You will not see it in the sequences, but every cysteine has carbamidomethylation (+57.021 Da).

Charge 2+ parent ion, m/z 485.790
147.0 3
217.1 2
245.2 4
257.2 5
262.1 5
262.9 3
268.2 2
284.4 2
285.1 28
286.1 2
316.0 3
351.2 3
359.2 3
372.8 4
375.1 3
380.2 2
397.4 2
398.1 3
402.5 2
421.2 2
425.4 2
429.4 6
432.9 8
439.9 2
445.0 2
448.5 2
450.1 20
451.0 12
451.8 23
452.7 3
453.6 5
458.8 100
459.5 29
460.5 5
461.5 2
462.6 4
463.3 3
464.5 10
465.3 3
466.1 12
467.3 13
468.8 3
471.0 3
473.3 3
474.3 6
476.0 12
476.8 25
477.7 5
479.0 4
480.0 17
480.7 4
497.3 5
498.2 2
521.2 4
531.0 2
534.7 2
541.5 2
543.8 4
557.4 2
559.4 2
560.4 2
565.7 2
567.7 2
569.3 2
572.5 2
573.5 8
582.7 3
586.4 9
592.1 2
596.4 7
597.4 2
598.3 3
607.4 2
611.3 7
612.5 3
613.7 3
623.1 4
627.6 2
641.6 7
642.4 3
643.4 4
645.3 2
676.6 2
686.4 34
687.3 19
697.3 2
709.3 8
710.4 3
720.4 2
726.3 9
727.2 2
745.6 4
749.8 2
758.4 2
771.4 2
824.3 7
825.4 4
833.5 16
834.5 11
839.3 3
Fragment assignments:
* 147.0 = y1
* 257.2 = a2
* 262.1 = y2
* 285.1 = b2
* 375.1 = y3
* 380.2 = b3-H2O
* 398.1 = b3
* 474.3 = y4
* 476.8 = prec-H2O(2+)
* 497.3 = b4
* 498.2 = b4 13C
* 596.4 = b5
* 597.4 = b5 13C
* 686.4 = y6
* 687.3 = y6 13C
* 824.3 = b7
* 825.4 = b7 13C
* 833.5 = y7
* 834.5 = y7 13C
Possible peptides: {"HFLVVLDK": "99%"}
Mods: none
Theoretical neutral mass: 969.5648 Da
Matched intensity: 28%
Precursor neutral mass: 969.565 Da

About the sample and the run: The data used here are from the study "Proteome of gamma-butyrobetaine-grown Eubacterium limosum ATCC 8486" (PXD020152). The sample comes from Eubacterium limosum. Recorded for this sample: strain: ATCC 8486; genome: CP019962.1; material: cells; treatment: gamma-butyrobetaine as growth substrate; dose: 50 mM; medium: defined anaerobic low salt medium. Enzyme: trypsin. The instrument was Orbitrap Fusion. Fragment masses are of low resolution, good to about 0.5 m/z.